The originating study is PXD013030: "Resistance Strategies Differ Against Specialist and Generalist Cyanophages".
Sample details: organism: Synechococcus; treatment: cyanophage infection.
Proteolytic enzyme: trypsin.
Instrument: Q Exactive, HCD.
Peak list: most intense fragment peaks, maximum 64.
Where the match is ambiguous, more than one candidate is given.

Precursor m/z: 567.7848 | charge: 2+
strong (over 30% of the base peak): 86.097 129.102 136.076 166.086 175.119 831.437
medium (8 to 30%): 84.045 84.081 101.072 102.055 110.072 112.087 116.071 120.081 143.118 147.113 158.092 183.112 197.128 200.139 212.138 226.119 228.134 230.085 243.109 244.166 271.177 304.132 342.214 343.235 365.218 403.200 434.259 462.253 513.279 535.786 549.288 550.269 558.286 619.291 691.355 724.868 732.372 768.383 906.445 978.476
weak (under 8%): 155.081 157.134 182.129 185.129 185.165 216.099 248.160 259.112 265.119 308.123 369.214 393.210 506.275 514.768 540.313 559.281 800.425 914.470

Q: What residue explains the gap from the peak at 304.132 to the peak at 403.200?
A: Delta = 99.068; match: valine (V) (residue mass 99.068).

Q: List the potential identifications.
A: [Carbamidomethyl]-VM[Oxidation]VIC[Carbamidomethyl]TNPK 85%

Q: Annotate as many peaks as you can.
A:
  129.102 a1
  86.097 imm L/I
  831.437 y7
  84.081 imm K-17
  732.372 y6
  304.132 b2
  244.166 y2
  147.113 y1
  619.291 y5
  535.786 prec-64^2+
  978.476 y8
  403.200 b3
  914.470 y8-64

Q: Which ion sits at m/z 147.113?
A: The m/z 147.113 peak is y1, meaning the last residue (K), charge 1+.

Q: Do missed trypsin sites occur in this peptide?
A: None present.

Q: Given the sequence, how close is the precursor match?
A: The computed m/z is 567.7859; the error is therefore -2.0 ppm.